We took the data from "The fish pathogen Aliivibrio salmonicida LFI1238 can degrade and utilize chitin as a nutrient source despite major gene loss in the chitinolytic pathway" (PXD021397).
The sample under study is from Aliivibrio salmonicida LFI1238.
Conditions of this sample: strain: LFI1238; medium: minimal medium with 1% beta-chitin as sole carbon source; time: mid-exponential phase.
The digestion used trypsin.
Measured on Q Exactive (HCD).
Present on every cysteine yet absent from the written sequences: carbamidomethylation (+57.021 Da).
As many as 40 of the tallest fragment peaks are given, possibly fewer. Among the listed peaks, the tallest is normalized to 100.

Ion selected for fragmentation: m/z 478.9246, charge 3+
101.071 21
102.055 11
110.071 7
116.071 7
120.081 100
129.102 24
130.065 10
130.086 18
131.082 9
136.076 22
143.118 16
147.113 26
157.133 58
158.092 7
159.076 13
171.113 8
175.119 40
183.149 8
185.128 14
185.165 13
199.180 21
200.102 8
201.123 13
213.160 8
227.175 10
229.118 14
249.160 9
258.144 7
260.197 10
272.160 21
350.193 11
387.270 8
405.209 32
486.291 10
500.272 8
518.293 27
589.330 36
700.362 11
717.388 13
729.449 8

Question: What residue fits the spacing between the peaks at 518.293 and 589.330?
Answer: A residue mass of 71.037, that of alanine (A), matches the observed gap of 71.037.

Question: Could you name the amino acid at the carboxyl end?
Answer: Arginine (R)

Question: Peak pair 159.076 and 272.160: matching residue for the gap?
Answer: It works out to 113.084, which fits leucine or isoleucine (L/I) (residue mass 113.084).

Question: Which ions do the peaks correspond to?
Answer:
ion	m/z
y1 +R	175.119
y3 +TE	405.209
y4 +L	518.293
y5 +A	589.330
y6 +Q	717.388
b2 +TG	159.076
b3 +I	272.160
b5 +VE	500.272
y1-NH3	158.092
y6-H2O²⁺	350.193
b7-H2O	700.362
a2	131.082
int GI-CO	143.118
int AL-CO	157.133
int GI	171.113
int AL	185.128
int IV-CO	185.165
int AQ	200.102
int VE-CO	201.123
int IV	213.160
int VE	229.118
imm. Q	101.071
imm. E	102.055
imm. F	120.081

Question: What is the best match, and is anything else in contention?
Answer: TGIVEFAQALTER, 0.99

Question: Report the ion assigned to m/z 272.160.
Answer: The signal at m/z 272.160 corresponds to b3, namely the first 3 residues (TGI), charge 1+.

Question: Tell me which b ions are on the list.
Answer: b2, b3 and b5.